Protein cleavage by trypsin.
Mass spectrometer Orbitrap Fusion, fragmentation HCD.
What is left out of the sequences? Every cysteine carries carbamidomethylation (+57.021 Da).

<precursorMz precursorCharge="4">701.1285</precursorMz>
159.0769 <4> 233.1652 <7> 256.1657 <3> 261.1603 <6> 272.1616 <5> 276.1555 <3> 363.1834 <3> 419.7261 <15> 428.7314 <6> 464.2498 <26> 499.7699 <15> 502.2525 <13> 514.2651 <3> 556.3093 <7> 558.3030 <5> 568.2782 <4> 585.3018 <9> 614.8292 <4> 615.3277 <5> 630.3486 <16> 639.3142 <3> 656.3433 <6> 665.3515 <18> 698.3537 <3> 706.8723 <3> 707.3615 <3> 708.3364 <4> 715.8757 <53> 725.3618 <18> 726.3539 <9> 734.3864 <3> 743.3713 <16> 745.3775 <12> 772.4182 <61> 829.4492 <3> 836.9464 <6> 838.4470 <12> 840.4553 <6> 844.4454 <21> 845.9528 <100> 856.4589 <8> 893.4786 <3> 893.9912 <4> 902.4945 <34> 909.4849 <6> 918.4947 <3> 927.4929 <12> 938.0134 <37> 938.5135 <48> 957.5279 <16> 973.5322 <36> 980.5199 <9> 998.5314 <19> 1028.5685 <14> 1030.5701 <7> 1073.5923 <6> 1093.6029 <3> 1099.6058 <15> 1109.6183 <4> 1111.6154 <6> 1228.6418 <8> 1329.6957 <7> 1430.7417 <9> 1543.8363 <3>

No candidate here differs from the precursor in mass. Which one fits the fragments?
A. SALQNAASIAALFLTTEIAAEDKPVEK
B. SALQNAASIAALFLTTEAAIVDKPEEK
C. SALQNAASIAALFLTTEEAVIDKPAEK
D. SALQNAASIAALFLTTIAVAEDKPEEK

SALQNAASIAALFLTTEAAIVDKPEEK, listed as B. Matched b and y ion counts: 26 for A, 31 for B, 25 for C and 27 for D.

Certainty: firm
Peak identities:
y2+: 276.16
y4+: 502.25
y5+: 630.35
y6+: 745.38
y7+: 844.45
y8+: 957.53
y9+: 1028.57
y10+: 1099.61
y11+: 1228.64
y11++: 614.83
y12+: 1329.70
y12++: 665.35
y13+: 1430.74
y13++: 715.88
y14+: 1543.84
y14++: 772.42
y15++: 845.95
y16++: 902.49
y17++: 938.01
y18++: 973.53
y20++: 1073.59
b2+: 159.08
b3+: 272.16
b5+: 514.27
b6+: 585.30
b7+: 656.34
b8+: 743.37
b9+: 856.46
b10+: 927.49
b11+: 998.53
b12+: 1111.62
y13-H2O++: 706.87
y13-NH3++: 707.36
y15-H2O++: 836.95
b6-NH3+: 568.28
b7-NH3+: 639.31
b8-H2O+: 725.36
b9-H2O+: 838.45
b10-H2O+: 909.48
b11-H2O+: 980.52
b12-H2O+: 1093.60
internal LF-CO: 233.17
internal IAA: 256.17
internal LF: 261.16
y11++ iso1: 615.33
y17++ iso1: 938.51